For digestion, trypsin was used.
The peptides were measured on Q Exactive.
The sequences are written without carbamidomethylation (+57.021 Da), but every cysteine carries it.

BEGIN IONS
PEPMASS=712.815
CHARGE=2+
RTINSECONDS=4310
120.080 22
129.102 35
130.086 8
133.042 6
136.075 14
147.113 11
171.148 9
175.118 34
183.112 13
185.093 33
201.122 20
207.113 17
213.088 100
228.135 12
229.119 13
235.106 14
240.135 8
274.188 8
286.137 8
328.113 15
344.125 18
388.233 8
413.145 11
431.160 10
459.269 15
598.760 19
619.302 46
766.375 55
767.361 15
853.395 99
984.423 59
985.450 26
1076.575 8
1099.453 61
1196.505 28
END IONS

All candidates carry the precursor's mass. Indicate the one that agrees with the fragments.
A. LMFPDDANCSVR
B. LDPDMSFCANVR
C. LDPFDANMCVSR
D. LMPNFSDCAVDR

Best fit: B
b and y ion matches: 2 for A, 12 for B, 5 for C and 1 for D.

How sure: confident, 99%
Peak assignments: 120.080 = imm. F; 133.042 = imm. C(cam); 175.118 = y1; 185.093 = DP-CO internal; 201.122 = a2; 207.113 = SF-CO internal; 213.088 = DP internal; 229.119 = b2; 235.106 = SF internal; 274.188 = y2; 328.113 = DPD internal; 344.125 = PDM internal; 388.233 = y3; 431.160 = PDMS internal; 459.269 = y4; 598.760 = y10 2+; 619.302 = y5; 766.375 = y6; 853.395 = y7; 984.423 = y8; 1099.453 = y9; 1196.505 = y10